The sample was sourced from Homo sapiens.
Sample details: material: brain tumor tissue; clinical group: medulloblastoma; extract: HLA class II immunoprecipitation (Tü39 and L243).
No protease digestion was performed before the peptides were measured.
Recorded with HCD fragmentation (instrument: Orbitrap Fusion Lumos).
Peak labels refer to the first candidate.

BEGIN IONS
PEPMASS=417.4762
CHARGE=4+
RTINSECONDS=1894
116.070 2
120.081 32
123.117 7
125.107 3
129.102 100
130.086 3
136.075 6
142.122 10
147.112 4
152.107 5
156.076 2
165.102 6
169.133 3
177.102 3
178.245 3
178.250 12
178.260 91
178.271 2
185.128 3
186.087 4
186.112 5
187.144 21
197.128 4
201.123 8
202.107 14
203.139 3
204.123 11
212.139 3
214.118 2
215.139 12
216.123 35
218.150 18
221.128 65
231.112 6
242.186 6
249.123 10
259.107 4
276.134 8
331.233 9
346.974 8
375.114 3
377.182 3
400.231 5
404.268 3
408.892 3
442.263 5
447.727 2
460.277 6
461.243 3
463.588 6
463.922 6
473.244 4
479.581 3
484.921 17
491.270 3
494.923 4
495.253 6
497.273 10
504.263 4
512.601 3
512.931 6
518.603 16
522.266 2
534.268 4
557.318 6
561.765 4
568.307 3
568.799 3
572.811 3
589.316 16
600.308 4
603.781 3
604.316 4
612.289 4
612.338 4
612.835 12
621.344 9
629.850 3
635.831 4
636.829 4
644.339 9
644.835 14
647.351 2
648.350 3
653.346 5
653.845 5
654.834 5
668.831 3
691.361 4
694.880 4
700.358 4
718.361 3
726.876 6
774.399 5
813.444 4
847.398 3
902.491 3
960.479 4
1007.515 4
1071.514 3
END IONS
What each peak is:
* 218.150 = y2
* 331.233 = y3
* 460.277 = y4
* 589.316 = y5
* 774.399 = y7
* 902.491 = y8
* 653.346 = y11++
* 726.876 = y12++
* 484.921 = y12+++
* 518.603 = y13+++
* 215.139 = b2
* 504.263 = b8++
* 604.316 = b10++
* 668.831 = b11++
* 201.123 = y2-NH3
* 442.263 = y4-H2O
* 621.344 = y11-CH4SO++
* 644.339 = y11-H2O++
* 644.835 = y11-NH3++
* 694.880 = y12-CH4SO++
* 718.361 = y12-NH3++
* 197.128 = b2-H2O
* 473.244 = b4-NH3
* 187.144 = a2
* 377.182 = int(TFQ)
* 120.081 = imm F
* 653.845 = y11++ isotope
Shortlist:
1) LTFQM(ox)KKNAEELKA: 99%
Modified residues: oxidation on M5
Chemical formula: C73H123N19O23S
Theoretical neutral mass: 1665.8760 Da
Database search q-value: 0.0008
Protein's organism: Homo sapiens
Residues the ladder does not order: Q4-K6, K13-A14